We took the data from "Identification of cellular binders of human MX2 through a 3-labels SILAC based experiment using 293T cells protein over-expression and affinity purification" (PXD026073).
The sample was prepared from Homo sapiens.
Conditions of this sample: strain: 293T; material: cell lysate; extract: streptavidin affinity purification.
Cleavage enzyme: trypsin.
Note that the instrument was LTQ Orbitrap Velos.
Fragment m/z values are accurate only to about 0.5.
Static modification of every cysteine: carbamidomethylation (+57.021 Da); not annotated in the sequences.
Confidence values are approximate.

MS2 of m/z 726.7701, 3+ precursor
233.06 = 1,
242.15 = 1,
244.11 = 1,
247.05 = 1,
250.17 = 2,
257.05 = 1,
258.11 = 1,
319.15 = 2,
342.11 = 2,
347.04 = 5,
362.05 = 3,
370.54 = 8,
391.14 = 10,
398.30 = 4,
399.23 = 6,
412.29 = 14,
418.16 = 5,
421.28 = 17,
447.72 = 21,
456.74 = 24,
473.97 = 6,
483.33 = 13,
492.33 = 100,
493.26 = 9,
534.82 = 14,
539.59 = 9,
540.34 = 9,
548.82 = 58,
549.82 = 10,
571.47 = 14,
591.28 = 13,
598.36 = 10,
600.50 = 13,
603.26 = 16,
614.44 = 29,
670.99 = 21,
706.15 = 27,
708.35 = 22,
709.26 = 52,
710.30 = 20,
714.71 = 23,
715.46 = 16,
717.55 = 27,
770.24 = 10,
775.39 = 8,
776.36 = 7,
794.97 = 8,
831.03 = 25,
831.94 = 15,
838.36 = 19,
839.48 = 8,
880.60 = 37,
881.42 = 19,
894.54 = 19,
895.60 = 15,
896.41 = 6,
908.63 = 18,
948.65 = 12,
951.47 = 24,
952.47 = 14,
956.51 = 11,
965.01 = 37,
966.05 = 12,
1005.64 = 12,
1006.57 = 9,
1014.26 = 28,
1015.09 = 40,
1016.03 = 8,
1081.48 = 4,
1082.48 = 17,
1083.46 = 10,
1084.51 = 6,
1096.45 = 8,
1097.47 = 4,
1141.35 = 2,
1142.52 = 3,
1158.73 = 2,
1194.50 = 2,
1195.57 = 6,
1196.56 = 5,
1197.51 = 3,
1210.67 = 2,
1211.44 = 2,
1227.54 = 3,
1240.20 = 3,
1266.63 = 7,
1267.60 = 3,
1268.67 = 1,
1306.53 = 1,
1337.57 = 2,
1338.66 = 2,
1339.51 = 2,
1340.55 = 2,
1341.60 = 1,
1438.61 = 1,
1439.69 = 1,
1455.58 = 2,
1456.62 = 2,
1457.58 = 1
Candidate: M(ox)ALVLEALPQIAAKIAAPLTK
Estimated probability: 85%
Not ruled out: something unlisted [15%]
PTMs: oxidation on M1; Molecular formula: C100H176N24O27S; Theoretical neutral mass: 2177.2857 Da; Mass error: +1.2 ppm; Explained intensity: 26%; Protein: Flotillin-2 (FLOT2, Q14254); Position in protein: 357-377; Protein's organism: Homo sapiens
Explained peaks: y8²⁺ 421.28, y9²⁺ 456.74, y10-H2O²⁺ 483.33, y10²⁺ 492.33, y11²⁺ 548.82, b11²⁺ 598.36, y6 600.50, y9-H2O 894.54, b10 1082.48, b10 isotope 1083.46, b11 1195.57, b11 isotope 1196.56, b12 1266.63, b12 isotope 1267.60, b13 1337.57, b13 isotope 1338.66